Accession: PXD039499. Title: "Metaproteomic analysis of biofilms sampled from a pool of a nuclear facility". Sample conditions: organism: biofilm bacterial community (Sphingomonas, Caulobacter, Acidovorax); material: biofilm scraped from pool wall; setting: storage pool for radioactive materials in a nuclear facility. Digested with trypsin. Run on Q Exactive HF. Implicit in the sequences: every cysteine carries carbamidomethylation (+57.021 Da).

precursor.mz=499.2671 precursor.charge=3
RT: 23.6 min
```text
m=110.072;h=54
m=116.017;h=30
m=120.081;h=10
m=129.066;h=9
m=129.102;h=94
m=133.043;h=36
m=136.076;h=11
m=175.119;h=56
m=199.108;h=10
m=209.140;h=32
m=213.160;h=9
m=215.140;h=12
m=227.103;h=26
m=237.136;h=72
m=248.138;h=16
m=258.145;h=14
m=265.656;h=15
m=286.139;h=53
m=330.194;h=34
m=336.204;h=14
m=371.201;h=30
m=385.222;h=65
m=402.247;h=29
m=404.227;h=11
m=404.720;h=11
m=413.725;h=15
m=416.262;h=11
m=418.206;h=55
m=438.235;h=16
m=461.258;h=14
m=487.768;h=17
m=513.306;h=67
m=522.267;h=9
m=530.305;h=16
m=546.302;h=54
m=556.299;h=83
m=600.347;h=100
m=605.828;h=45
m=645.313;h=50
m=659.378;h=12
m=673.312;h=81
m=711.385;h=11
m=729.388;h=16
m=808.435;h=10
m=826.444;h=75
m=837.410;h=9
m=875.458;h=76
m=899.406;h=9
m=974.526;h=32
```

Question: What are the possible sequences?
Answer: DGLVHVSEIKNER - 99%

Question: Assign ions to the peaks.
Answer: 175.12 -> y1, 418.21 -> y3, 546.30 -> y4, 659.38 -> y5, 330.19 -> y5²⁺, 875.46 -> y7, 438.24 -> y7²⁺, 974.53 -> y8, 487.77 -> y8²⁺, 556.30 -> y9²⁺, 605.83 -> y10²⁺, 286.14 -> b3, 522.27 -> b5, 837.41 -> b8, 258.15 -> a3, 336.20 -> internal VHV, 110.07 -> immonium H
Likely interfering peptide: RLDQCPESPLQR, 3+, precursor 500.25. Ions: 385.22 -> b3, 416.26 -> y3, 600.35 -> y5, 673.31 -> b5, 729.39 -> y6, 826.44 -> y7, 899.41 -> b7